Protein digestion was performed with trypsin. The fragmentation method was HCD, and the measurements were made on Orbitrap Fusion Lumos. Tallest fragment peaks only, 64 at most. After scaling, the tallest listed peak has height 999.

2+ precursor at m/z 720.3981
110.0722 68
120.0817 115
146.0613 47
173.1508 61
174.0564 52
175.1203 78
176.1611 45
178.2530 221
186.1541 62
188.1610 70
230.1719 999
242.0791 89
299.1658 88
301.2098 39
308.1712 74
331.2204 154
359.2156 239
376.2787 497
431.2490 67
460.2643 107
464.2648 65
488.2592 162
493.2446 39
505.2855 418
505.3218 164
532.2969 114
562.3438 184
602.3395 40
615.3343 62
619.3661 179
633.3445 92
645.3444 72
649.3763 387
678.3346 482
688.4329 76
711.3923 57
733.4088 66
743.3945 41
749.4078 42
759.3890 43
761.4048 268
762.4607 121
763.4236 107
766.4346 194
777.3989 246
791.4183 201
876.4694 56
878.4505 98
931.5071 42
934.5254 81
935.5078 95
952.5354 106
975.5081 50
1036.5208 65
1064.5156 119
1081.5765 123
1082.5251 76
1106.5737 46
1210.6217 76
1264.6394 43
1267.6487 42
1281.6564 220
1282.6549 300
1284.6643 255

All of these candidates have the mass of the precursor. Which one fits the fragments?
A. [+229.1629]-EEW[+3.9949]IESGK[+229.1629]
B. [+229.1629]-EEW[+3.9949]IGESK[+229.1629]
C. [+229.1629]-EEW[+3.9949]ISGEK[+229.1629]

Option C: [+229.1629]-EEW[+3.9949]ISGEK[+229.1629]. Matched b and y ions by option: 10 for A, 10 for B and 13 for C.

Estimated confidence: fairly high, 90%
Fragment matches: {"intact tag": 230.1719, "a1": 331.2204, "b1": 359.2156, "y1": 376.2787, "a2": 460.2643, "b2": 488.2592, "y2": 505.3218, "y3": 562.3438, "y4": 649.3763, "b3": 678.3346, "parent-H2O++": 711.3923, "y5": 762.4607, "a4": 763.4236, "b4": 791.4183, "b5": 878.4505, "y6-H2O": 934.5254, "y6-NH3": 935.5078, "y6": 952.5354, "a7": 1036.5208, "b7": 1064.5156, "y7": 1081.5765}